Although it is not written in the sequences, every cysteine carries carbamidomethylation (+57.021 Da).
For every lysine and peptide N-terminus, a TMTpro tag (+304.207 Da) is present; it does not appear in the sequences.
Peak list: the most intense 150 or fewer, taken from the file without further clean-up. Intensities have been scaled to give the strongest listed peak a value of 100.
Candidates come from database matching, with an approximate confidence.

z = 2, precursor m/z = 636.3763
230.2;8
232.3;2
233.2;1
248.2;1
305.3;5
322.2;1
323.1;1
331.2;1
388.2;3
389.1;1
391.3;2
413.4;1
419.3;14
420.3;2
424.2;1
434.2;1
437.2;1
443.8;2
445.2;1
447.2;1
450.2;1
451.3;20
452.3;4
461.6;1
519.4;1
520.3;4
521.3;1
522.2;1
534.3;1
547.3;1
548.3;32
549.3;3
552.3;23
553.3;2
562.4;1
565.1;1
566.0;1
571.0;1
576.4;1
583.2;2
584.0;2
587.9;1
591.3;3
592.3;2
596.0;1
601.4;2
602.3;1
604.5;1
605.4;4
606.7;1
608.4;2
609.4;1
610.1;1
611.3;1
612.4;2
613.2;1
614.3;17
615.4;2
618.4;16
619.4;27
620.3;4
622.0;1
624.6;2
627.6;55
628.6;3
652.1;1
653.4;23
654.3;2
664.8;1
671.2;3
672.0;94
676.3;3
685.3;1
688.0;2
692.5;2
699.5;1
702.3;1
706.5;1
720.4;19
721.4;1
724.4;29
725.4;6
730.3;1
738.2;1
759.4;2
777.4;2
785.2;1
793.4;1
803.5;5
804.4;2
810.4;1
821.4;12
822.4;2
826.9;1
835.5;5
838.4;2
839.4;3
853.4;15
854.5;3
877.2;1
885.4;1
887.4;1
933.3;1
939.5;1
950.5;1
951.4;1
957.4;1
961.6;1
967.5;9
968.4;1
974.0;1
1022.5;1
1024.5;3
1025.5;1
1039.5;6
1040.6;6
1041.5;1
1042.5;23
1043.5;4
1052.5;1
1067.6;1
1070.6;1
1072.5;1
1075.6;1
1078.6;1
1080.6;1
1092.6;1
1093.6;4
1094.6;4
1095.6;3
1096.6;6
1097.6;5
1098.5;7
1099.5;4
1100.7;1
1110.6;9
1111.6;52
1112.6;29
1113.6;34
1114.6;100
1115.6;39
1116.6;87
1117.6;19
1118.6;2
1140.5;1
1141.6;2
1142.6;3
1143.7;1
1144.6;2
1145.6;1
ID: EGGATTK (0.99)
Modified residues: only the fixed ones
Molecular formula: C42[13C]14H96N10[15N]4O18
Mass error: +0.2 ppm
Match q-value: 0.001
Protein: Consortin (CNST, Q6PJW8)
Location: 304-310
Taxon: Homo sapiens
Residues the ladder does not order: E1-G2
Explained peaks:
y_1: 451.3
y_2: 552.3
y_3: 653.4
y_4: 724.4
y_5(2+): 391.3
b_3: 548.3
b_4: 619.4
b_5: 720.4
b_6: 821.4
b_4-18: 601.4
b_6-18: 803.5
a_3: 520.3
a_4: 591.3
parent-18(2+): 627.6
y_1 M+1: 452.3
b_3 M+1: 549.3
y_2 M+1: 553.3
b_4-18 M+1: 602.3
b_4 M+1: 620.3
y_3 M+1: 654.3
b_5 M+1: 721.4
y_4 M+1: 725.4
b_6-18 M+1: 804.4
b_6 M+1: 822.4

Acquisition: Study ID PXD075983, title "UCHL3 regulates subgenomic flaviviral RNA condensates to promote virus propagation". organism=Homo sapiens. Sample conditions: strain: HEK293; material: streptavidin pulldown of cell lysate; extract: biotinylated proteins (BASU proximity labelling, streptavidin enrichment); mixed conditions: ZIKV sfRNA-BoxB or control RNA motif, Zika virus or mock infection. Cleaved with trypsin. Fragmentation: CID; instrument: Q Exactive HF. Low-resolution MS/MS; allow 0.5 m/z on fragment masses.